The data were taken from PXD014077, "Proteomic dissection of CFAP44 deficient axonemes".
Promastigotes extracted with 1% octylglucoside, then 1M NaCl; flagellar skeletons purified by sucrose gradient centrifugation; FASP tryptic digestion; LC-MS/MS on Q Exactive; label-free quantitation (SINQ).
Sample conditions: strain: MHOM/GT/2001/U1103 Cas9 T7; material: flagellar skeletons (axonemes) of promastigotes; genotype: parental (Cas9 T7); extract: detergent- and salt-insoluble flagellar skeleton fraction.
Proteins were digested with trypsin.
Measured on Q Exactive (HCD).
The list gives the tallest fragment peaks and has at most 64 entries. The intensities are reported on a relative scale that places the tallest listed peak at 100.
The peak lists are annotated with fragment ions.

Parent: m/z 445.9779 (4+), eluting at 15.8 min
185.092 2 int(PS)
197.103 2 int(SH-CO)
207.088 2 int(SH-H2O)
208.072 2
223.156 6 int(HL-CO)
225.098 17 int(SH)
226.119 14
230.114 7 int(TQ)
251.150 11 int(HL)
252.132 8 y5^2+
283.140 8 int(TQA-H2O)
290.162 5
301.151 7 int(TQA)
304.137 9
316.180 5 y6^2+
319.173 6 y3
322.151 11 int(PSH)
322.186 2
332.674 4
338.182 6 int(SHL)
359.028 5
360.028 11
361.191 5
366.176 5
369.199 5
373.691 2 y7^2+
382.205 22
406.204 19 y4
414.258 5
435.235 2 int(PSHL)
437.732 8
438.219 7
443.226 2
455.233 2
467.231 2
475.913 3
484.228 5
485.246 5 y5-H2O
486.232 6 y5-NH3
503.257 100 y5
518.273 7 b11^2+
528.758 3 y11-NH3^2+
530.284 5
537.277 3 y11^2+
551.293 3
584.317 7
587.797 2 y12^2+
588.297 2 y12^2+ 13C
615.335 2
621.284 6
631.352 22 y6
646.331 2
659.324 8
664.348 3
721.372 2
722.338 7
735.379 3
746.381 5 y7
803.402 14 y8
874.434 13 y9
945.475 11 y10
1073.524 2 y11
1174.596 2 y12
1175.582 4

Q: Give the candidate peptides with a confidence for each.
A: TAPSHLTQAAGDKPSGSR
P(correct): 99%